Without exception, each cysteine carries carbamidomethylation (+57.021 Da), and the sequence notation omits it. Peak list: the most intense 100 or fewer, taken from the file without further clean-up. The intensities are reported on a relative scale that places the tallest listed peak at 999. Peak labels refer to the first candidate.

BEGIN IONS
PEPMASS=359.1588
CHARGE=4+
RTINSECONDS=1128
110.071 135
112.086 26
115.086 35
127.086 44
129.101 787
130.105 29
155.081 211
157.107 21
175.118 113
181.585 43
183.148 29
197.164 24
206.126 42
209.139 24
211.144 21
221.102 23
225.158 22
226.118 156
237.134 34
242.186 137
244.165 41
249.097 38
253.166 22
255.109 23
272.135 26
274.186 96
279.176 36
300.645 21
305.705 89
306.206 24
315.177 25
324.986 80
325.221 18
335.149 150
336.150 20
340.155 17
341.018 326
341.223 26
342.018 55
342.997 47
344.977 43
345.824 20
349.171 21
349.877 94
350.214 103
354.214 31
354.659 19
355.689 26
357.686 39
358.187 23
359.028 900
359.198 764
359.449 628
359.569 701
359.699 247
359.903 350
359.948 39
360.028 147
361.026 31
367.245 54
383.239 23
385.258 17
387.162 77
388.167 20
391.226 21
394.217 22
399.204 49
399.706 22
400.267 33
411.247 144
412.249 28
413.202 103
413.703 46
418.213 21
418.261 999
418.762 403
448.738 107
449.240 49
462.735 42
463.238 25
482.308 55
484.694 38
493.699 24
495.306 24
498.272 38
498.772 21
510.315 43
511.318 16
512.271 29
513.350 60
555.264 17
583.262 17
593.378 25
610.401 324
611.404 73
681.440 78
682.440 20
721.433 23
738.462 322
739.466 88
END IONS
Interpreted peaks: [(110.071, "Imm-H"), (112.086, "Imm-R-NH3"), (157.107, "y1-H2O"), (175.118, "y1"), (249.097, "b2-H2O"), (335.149, "y2"), (336.150, "y2 M+1"), (354.659, "precursor-H2O++++"), (484.694, "b8-H2O++"), (493.699, "b8++")]
Potential peptides:
1) EHEAM[+15.9949]KDELCR - good, 90%
Error: -1.0 ppm; Intensity explained: 5%; Backbone bonds with an ion: 3 of 10; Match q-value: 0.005; Protein: Microfibrillar-associated protein 5 (MFAP5, Q13361); Residues the ladder does not order: E1-E8
Probable second peptide in the scan: LKPGAPLRPK/3 at m/z 359.57, with b2 242.186, y2 244.165, y3 400.267, y4 513.350, y5 610.401, y6 681.440, y7 738.462

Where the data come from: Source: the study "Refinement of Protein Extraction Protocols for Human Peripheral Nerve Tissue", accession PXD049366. Organism(s): Homo sapiens. Sample details: material: sural nerve tissue, fresh frozen; extract: RIPA buffer, Bullet Blender. The protease here was trypsin. Instrument: Orbitrap Eclipse, HCD.